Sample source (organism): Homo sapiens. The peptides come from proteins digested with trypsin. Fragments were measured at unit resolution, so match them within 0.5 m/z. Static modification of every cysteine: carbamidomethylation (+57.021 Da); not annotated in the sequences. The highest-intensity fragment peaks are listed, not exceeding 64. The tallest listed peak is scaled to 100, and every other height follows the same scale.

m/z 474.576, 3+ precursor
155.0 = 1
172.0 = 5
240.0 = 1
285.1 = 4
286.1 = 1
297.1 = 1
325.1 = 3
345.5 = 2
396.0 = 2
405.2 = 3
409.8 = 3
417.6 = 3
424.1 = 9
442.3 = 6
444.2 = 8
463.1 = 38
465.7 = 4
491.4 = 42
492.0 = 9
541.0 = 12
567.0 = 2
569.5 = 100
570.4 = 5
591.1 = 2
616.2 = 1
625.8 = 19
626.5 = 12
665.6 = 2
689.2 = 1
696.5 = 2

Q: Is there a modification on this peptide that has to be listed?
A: No reportable modification.

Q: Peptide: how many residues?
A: Number of residues: 12.

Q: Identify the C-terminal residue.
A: Arginine, i.e. R.

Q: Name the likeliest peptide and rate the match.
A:
  GNLGVYQETRER - 99%

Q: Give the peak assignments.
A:
- 172.0: b2
- 285.1: b3
- 325.1: b4-NH3
- 409.8: y6(2+)
- 417.6: y10(3+)
- 424.1: b5-NH3
- 442.3: y3-H2O
- 491.4: y7(2+)
- 541.0: y8(2+)
- 569.5: y9(2+)
- 625.8: y10(2+)

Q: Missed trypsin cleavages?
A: 1 in total, after R10.